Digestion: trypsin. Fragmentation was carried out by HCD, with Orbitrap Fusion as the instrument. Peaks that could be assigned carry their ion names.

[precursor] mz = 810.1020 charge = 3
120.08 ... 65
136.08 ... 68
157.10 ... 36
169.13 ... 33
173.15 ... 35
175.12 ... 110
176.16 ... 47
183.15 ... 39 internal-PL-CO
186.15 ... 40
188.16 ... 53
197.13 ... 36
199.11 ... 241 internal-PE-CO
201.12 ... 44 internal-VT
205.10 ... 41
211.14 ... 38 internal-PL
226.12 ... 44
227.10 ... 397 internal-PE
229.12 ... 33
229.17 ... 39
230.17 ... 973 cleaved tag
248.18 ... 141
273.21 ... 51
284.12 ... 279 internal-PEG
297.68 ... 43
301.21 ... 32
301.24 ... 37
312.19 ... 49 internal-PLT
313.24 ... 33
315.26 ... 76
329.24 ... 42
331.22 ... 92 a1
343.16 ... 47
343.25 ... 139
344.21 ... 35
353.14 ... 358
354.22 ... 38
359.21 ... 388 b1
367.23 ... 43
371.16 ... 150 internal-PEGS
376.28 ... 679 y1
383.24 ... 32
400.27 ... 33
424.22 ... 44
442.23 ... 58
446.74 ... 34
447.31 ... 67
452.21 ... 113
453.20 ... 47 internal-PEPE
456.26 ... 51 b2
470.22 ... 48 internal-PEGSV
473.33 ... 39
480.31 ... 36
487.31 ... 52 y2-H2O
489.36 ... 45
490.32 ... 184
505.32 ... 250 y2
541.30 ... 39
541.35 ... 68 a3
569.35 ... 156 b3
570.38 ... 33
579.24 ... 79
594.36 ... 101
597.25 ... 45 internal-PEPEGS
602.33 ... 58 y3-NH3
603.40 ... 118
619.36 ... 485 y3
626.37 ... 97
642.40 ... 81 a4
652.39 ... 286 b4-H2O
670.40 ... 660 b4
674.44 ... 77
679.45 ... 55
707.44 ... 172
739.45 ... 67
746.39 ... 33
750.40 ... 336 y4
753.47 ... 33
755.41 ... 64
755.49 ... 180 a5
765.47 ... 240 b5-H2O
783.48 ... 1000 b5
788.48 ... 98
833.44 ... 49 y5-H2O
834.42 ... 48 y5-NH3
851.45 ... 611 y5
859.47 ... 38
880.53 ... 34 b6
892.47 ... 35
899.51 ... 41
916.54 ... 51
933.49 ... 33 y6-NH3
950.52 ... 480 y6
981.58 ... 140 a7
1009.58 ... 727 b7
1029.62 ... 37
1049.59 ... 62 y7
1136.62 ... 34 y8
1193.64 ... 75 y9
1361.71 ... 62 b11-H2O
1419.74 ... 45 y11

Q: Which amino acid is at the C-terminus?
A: It is lysine (K).

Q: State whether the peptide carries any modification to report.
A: Yes: a TMT 6/10/11-plex tag on the N-terminus and a TMT 6/10/11-plex tag on K18.

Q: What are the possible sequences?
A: [TMT6plex]-EPLTLPEPEGSVVTMNEK[TMT6plex]
Match probability: 0.90

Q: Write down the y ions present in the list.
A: y1, y2, y3, y4, y5, y6, y7, y8, y9 and y11.